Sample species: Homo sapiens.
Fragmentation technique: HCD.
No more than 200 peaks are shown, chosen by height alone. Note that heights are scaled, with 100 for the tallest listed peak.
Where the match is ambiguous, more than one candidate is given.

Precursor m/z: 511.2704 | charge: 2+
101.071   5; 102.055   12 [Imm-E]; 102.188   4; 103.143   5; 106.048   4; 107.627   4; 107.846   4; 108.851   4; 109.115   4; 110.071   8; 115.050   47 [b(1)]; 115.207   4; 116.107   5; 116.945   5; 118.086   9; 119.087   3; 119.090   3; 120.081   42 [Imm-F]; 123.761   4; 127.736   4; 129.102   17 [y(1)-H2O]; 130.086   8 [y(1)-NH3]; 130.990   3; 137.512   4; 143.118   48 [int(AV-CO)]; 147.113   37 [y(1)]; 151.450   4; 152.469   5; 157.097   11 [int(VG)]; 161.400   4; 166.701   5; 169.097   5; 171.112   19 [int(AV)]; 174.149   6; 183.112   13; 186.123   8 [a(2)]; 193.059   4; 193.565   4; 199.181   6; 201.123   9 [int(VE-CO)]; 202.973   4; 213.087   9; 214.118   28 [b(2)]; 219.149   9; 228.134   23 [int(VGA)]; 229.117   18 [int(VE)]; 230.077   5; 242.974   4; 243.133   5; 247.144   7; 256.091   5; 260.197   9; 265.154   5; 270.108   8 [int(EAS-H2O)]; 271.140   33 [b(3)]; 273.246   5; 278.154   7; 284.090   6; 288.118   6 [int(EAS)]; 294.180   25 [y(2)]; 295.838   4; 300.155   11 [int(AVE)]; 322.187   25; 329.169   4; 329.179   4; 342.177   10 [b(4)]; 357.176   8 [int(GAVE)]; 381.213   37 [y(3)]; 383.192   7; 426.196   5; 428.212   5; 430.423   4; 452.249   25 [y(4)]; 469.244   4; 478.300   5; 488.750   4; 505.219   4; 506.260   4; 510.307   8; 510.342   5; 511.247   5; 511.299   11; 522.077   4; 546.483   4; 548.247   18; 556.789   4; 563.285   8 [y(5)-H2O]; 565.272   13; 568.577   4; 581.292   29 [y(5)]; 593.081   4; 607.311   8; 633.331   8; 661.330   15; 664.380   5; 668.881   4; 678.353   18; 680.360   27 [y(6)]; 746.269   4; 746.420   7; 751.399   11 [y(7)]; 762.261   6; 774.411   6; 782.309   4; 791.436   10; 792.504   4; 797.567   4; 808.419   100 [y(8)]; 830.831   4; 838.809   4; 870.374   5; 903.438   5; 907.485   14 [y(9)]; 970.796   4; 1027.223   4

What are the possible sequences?
[Carbamyl]-AVGAVEASFK (99%)

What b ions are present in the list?
b1, b2, b3 and b4.